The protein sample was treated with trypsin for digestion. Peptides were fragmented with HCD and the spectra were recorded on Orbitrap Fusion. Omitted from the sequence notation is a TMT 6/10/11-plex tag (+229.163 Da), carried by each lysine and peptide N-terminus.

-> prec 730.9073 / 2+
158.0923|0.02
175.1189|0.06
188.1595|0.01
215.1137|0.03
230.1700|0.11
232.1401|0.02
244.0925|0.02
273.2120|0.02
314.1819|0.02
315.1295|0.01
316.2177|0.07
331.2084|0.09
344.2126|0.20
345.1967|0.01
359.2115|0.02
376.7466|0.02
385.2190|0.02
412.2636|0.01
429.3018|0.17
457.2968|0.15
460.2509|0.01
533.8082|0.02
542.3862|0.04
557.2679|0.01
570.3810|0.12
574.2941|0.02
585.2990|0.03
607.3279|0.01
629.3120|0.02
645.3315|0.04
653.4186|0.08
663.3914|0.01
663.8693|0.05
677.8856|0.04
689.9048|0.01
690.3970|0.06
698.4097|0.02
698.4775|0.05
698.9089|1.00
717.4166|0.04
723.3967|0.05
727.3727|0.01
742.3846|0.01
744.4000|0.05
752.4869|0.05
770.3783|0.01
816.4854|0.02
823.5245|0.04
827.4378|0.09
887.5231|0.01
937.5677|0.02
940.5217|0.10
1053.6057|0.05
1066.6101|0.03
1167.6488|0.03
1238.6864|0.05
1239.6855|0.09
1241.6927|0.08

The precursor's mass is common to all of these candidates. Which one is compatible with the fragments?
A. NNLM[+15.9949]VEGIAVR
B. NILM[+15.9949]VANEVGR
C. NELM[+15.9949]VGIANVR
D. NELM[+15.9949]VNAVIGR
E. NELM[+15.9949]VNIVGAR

B, peptide NILM[+15.9949]VANEVGR. b and y ions matched in the spectrum: 2 for A, 13 for B, 2 for C, 3 for D and 2 for E.

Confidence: 0.99
What each peak is: 158.0923: y1-NH3+ | 175.1189: y1+ | 215.1137: y2-NH3+ | 230.1700: intact tag | 232.1401: y2+ | 314.1819: y3-NH3+ | 315.1295: int ANE | 316.2177: a1+ | 331.2084: y3+ | 344.2126: b1+ | 429.3018: a2+ | 457.2968: b2+ | 460.2509: y4+ | 542.3862: a3+ | 557.2679: y5-NH3+ | 570.3810: b3+ | 574.2941: y5+ | 645.3315: y6+ | 653.4186: b4-CH4SO+ | 698.9089: precursor-CH4SO++ | 717.4166: b4+ | 727.3727: y7-NH3+ | 744.4000: y7+ | 752.4869: b5-CH4SO+ | 816.4854: b5+ | 823.5245: b6-CH4SO+ | 827.4378: y8-CH4SO+ | 887.5231: b6+ | 937.5677: b7-CH4SO+ | 940.5217: y9-CH4SO+ | 1053.6057: y10-CH4SO+ | 1066.6101: b8-CH4SO+